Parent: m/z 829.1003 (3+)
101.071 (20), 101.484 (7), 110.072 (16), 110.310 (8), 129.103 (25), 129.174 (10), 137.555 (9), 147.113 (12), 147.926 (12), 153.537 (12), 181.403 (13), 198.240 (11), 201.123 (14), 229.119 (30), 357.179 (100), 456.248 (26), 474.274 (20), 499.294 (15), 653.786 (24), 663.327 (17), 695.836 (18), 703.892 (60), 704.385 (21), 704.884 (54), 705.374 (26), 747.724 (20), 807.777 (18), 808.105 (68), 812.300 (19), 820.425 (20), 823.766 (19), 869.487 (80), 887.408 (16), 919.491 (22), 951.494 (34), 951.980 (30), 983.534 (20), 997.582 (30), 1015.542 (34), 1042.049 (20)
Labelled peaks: 101.071 immonium Q, 110.072 immonium H, 129.103 y1-H2O, 147.113 y1, 201.123 a2, 229.119 b2, 357.179 b3, 456.248 b4, 474.274 y4, 499.294 y9²⁺, 807.777 precursor-CH4SO³⁺, 820.425 y15²⁺, 869.487 y8, 919.491 y17-CH4SO²⁺, 951.494 y17²⁺, 983.534 y18-CH4SO²⁺, 997.582 y9, 1015.542 y18²⁺, 1042.049 b19²⁺
ID: VEQVKFDATSM(+15.99)HVKPQVAAQQK (prob. 0.90)
Formula: C108H177N31O34S | Cleavages seen: 10 of 21 | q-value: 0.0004 | Species: Homo sapiens | Observed mass: 2484.279 Da | Order not shown by the fragments: V1-E2, F6-D7, A8-V13, P15-A18

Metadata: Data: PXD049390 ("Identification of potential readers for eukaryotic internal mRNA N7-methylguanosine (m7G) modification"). The sample was prepared from Homo sapiens. The sample: strain: HepG2; material: cell lysate; extract: biotinylated RNA probe streptavidin pull-down; fraction: gel band 03. Proteins were digested with trypsin. Instrument = Orbitrap Fusion Lumos.